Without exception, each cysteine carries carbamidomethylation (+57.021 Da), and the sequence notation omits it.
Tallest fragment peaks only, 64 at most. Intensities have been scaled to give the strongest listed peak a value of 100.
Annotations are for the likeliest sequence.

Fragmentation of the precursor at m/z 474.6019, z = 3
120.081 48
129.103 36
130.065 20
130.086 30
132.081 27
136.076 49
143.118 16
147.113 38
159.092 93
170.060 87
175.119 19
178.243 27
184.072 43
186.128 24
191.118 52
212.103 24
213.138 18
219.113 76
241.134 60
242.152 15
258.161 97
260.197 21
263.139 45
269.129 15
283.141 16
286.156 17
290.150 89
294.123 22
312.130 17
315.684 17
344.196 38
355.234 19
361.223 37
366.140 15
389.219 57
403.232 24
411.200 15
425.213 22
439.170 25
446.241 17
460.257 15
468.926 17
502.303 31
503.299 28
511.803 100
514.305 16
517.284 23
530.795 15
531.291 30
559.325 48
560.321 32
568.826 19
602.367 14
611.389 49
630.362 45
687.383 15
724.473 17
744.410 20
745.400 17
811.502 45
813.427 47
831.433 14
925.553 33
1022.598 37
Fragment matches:
- 511.80: y9^2+
- 258.16: a2
- 159.09: Imm-W
- 611.39: y5
- 811.50: y7
- 147.11: y1
- 1022.60: y9
- 129.10: y1-18
- 925.55: y8
- 130.09: y1-17
- 425.21: VNPN internal
- 260.20: y2
- 568.83: y10^2+
- 286.16: b2
- 468.93: prec-17^3+
- 724.47: y6
Plausible peptides:
1. WVNPNSIHLTLK: 99%
Modifications: none
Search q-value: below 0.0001
Stretches of unproven order: W1-V2, H8-T10

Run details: Sample origin: Moorella thermoacetica ATCC 39073. Experimental condition: strain: ATCC 39073. Digestion protease: trypsin. Instrument and fragmentation method: Orbitrap Fusion Lumos, HCD.